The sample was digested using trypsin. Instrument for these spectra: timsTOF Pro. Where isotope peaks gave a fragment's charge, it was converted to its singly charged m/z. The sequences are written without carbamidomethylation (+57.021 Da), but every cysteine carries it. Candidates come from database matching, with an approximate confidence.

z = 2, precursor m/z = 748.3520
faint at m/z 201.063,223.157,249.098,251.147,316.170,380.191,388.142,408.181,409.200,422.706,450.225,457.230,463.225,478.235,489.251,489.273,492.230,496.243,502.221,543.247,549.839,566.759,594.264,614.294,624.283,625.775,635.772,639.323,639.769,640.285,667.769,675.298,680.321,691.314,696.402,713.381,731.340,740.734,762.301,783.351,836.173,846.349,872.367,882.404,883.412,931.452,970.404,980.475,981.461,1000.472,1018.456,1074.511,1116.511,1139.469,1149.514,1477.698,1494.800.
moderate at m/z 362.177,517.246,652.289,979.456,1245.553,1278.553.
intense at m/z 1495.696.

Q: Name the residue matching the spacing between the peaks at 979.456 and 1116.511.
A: The residue matching the gap of 137.055 is histidine (H), residue mass 137.059.

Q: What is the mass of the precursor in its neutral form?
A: The neutral mass is 1494.689 Da, from (m/z − 1.00728) × 2.

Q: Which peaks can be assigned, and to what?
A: 478.235 = y4 | 652.289 = y6 | 783.351 = y7 | 882.404 = y8 | 979.456 = y9 | 1116.511 = y10 | 1245.553 = y11 | 251.147 = b2 | 380.191 = b3 | 517.246 = b4 | 614.294 = b5 | 713.381 = b6 | 422.706 = b7^2+ | 931.452 = b8 | 1018.456 = b9 | 1149.514 = b10 | 1278.553 = b11 | 639.769 = b11^2+ | 675.298 = b12^2+ | 362.177 = b3-H2O | 457.230 = b8-H2O^2+ | 1000.472 = b9-H2O | 223.157 = a2 | 489.251 = a4 | 1495.696 = precursor | 463.225 = internal-EHPV

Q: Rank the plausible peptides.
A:
  HIEHPVMSSMEAK | 99%

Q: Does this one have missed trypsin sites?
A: No site was missed.

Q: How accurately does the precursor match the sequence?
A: Calc. m/z 748.3552, error -4.3 ppm.